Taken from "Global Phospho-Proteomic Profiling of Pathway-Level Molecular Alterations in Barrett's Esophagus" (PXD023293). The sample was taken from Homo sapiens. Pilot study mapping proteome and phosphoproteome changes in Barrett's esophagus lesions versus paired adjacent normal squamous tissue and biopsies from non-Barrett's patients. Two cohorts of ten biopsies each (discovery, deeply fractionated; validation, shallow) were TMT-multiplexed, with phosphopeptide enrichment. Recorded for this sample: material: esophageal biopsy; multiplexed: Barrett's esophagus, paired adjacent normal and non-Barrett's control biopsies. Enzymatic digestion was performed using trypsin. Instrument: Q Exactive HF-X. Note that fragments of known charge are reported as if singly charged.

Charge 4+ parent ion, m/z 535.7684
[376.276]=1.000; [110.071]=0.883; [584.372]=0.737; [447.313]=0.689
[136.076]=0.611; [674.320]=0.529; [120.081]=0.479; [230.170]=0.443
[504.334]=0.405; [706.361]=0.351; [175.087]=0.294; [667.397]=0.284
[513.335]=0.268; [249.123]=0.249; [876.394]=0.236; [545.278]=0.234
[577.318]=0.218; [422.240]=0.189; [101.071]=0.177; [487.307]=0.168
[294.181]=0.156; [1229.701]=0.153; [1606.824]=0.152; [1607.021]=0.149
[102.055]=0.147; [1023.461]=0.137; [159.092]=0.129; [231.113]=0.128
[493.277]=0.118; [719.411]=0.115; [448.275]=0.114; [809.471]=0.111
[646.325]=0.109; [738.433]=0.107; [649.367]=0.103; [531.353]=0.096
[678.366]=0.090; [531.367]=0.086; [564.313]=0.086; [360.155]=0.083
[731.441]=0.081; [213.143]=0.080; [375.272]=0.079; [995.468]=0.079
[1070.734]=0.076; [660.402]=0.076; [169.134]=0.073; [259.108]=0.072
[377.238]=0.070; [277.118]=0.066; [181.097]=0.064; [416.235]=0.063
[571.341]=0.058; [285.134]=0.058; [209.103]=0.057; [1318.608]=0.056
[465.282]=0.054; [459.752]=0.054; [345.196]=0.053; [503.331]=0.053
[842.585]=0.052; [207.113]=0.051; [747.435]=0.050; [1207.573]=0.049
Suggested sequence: (+229.16)-FAEEVQC(+57.02)EGNSFHK(+229.16), 99%
PTMs: a TMT 6/10/11-plex tag on the N-terminus, carbamidomethylation on C7 and a TMT 6/10/11-plex tag on K14
Chemical formula: C88[13C]8H144N22[15N]2O29S
Monoisotopic mass: 2139.0461 Da
Error: -0.7 ppm
Share of listed intensity explained: 38%
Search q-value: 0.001
Source protein: Cysteine and glycine-rich protein 1 (CSRP1, P21291)
Organism: Homo sapiens
Precursor neutral mass: 2139.044 Da
Fragment annotation: {"imm(Q)": 101.071, "imm(E)": 102.055, "imm(H)": 110.071, "imm(F)": 120.081, "cleaved tag": 230.170, "y1": 376.276, "b1": 377.238, "y5-H2O++": 422.240, "b2": 448.275, "y6++": 459.752, "y2": 513.335, "b3": 577.318, "y3": 660.402, "a4": 678.366, "b4": 706.361, "y4": 747.435, "y8": 1207.573, "y9-NH3": 1318.608}